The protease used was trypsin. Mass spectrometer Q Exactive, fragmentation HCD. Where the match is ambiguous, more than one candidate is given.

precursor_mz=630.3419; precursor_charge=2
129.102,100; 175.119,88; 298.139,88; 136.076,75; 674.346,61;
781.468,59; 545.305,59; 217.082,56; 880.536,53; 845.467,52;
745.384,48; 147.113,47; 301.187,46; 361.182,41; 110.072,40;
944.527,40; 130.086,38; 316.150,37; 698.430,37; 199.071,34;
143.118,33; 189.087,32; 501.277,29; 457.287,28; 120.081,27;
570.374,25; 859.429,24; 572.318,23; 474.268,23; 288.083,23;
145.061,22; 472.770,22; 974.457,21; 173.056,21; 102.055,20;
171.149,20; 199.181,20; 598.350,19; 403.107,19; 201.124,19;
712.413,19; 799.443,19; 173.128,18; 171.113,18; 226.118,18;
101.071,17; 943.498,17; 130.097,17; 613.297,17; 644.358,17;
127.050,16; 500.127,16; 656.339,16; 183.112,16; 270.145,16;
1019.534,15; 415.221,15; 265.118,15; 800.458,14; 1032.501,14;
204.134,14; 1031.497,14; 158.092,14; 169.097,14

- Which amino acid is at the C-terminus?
  Residue: lysine (K).

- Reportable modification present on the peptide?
  Yes, report oxidation on M5.

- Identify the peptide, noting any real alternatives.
  - DTVVM[Oxidation]QLRPGK	0.99

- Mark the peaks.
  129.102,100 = y1-H2O; 175.119,88 = none; 298.139,88 = b3-H2O; 136.076,75 = none; 674.346,61 = none;
781.468,59 = y7-CH4SO; 545.305,59 = none; 217.082,56 = b2; 880.536,53 = y8-CH4SO; 845.467,52 = y7;
745.384,48 = none; 147.113,47 = y1; 301.187,46 = y3; 361.182,41 = none; 110.072,40 = none;
944.527,40 = y8; 130.086,38 = y1-NH3; 316.150,37 = b3; 698.430,37 = y6; 199.071,34 = b2-H2O;
143.118,33 = none; 189.087,32 = a2; 501.277,29 = none; 457.287,28 = y4; 120.081,27 = none;
570.374,25 = y5; 859.429,24 = none; 572.318,23 = none; 474.268,23 = none; 288.083,23 = none;
145.061,22 = none; 472.770,22 = y8++; 974.457,21 = none; 173.056,21 = none; 102.055,20 = none;
171.149,20 = none; 199.181,20 = none; 598.350,19 = none; 403.107,19 = none; 201.124,19 = none;
712.413,19 = none; 799.443,19 = none; 173.128,18 = none; 171.113,18 = none; 226.118,18 = none;
101.071,17 = imm(Q); 943.498,17 = none; 130.097,17 = none; 613.297,17 = none; 644.358,17 = none;
127.050,16 = none; 500.127,16 = none; 656.339,16 = none; 183.112,16 = none; 270.145,16 = none;
1019.534,15 = none; 415.221,15 = b4; 265.118,15 = none; 800.458,14 = none; 1032.501,14 = none;
204.134,14 = y2; 1031.497,14 = none; 158.092,14 = none; 169.097,14 = none